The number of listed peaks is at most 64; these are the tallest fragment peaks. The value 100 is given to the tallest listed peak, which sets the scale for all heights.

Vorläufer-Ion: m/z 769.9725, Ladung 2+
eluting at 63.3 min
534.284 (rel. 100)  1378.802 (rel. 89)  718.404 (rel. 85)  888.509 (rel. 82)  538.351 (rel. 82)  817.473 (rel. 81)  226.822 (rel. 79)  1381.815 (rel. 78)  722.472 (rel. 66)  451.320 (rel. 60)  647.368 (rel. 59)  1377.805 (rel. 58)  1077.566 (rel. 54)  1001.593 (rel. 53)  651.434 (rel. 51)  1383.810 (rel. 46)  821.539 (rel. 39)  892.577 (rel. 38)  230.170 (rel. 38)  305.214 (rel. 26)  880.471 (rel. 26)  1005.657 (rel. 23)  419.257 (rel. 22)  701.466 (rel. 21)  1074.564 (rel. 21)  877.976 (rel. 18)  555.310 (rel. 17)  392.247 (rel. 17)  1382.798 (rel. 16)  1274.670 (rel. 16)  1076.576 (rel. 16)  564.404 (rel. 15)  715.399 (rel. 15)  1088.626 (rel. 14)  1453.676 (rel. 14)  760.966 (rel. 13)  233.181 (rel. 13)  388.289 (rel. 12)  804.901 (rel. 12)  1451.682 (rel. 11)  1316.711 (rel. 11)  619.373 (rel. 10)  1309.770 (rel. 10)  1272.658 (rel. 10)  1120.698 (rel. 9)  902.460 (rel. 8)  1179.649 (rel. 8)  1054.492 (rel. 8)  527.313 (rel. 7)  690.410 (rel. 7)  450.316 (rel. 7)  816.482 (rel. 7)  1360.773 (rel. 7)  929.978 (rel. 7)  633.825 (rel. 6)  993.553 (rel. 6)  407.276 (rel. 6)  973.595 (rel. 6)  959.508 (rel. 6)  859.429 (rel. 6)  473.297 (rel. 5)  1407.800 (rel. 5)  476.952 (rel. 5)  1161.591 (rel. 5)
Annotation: 305.214 -> intact tag; 419.257 -> b1; 451.320 -> y1; 534.284 -> b2; 538.351 -> y2; 619.373 -> a3; 647.368 -> b3; 651.434 -> y3; 690.410 -> a4; 718.404 -> b4; 722.472 -> y4; 760.966 -> precursor-H2O^2+; 817.473 -> b5; 821.539 -> y5; 888.509 -> b6; 892.577 -> y6; 973.595 -> a7; 1001.593 -> b7; 1005.657 -> y7; 1088.626 -> b8; 1120.698 -> y8
Potential peptides: {"[TMTpro]-NDIAVAISK[TMTpro]": "99%"}
Precursor error: -1.3 ppm
Share of listed intensity explained: 52%
Protein's organism: Bdellovibrio bacteriovorus
Neutral mass: 1537.930 Da

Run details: Derived from Bdellovibrio bacteriovorus HD100. Recorded for this sample: strain: HD100 and K-12 MG1655; material: cell pellet; genotype: wild type; medium: Ca/HEPES buffer. Enzymatic digestion was performed using trypsin. Spectrometer: Orbitrap Fusion Lumos.